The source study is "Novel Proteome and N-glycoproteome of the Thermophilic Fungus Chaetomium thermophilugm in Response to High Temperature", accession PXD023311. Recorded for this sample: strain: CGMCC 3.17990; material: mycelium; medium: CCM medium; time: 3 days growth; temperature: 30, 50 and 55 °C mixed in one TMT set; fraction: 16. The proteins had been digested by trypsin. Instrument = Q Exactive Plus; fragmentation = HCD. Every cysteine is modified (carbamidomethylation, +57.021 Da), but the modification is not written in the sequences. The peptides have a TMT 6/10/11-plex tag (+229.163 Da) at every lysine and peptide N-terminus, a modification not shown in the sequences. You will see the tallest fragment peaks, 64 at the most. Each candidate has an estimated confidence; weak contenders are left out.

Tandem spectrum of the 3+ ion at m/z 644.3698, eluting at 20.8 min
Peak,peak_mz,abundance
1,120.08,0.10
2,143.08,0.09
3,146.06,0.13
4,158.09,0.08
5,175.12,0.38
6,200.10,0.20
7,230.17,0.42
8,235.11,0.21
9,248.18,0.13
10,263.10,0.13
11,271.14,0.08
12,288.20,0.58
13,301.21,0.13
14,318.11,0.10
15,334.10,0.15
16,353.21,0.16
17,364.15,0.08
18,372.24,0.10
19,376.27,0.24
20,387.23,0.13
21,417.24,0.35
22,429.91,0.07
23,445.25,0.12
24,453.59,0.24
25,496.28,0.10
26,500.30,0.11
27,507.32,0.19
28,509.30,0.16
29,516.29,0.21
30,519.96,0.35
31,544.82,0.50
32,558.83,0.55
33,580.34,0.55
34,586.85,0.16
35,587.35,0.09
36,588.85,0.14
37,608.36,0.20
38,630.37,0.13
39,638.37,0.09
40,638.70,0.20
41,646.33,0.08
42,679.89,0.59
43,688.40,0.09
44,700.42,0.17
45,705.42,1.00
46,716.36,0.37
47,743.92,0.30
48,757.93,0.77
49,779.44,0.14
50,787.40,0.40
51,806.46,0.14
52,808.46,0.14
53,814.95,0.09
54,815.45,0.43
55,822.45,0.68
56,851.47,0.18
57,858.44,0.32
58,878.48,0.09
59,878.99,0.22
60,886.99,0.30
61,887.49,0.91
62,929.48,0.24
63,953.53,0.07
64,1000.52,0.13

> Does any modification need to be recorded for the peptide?
Modifications to report: none.

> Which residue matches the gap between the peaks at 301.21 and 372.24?
The spacing comes out at 71.03. That corresponds to alanine (A), residue mass 71.04.

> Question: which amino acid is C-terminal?
R, arginine.

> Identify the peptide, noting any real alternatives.
AAQSLDKLNDELR (99%)

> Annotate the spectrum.
y1-NH3 = 158.09 | y1 = 175.12 | tag ion = 230.17 | y2 = 288.20 | b1 = 301.21 | b2 = 372.24 | y3 = 417.24 | b3 = 500.30 | y7(2+) = 558.83 | b7(2+) = 586.85 | prec-H2O(3+) = 638.37 | prec-NH3(3+) = 638.70 | b5 = 700.42 | b10(2+) = 757.93 | b6 = 815.45 | b11(2+) = 822.45

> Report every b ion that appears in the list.
b1, b2, b3, b5, b6, b7, b10 and b11.

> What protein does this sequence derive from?
Protein transport protein SEC22 (CTHT_0028250, G0S7I4, Chaetomium thermophilum), residues 155 to 167.